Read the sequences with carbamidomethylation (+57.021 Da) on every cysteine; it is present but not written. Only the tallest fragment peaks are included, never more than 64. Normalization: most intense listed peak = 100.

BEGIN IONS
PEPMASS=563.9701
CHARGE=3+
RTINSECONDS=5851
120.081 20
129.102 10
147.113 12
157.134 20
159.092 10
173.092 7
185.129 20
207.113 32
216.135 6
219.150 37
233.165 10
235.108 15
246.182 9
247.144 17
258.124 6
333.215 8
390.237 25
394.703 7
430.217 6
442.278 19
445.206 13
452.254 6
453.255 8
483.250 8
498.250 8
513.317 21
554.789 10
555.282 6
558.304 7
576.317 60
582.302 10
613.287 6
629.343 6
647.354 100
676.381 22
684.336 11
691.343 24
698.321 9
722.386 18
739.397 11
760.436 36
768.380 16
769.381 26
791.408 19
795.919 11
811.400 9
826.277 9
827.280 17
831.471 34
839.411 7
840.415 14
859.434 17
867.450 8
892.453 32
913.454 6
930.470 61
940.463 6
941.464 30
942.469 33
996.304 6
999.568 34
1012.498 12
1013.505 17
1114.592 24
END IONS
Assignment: VFNSKDPAAIAWGSVK
Posterior probability: 99%
Modifications: none
Share of listed intensity explained: 58%
Order taken from the database: N3-K5
Fragment ions: 120.081 F immonium, 129.102 y1-H2O, 147.113 y1, 157.134 AI-CO internal, 159.092 W immonium, 185.129 AI internal, 216.135 SK internal, 219.150 a2, 246.182 y2, 247.144 b2, 258.124 AW internal, 333.215 y3, 390.237 y4, 394.703 b7++, 430.217 b8++, 445.206 NSKD internal, 576.317 b5, 629.343 y6-H2O, 647.354 y6, 691.343 b6, 722.386 y14++, 760.436 y7, 795.919 y15++, 831.471 y8, 859.434 b8, 913.454 b9-NH3, 930.470 b9, 999.568 y10, 1114.592 b11

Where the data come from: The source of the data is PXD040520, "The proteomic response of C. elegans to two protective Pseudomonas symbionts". Species sampled: Caenorhabditis elegans. Proteolysis was carried out with trypsin. Acquisition: HCD on Orbitrap Fusion Lumos.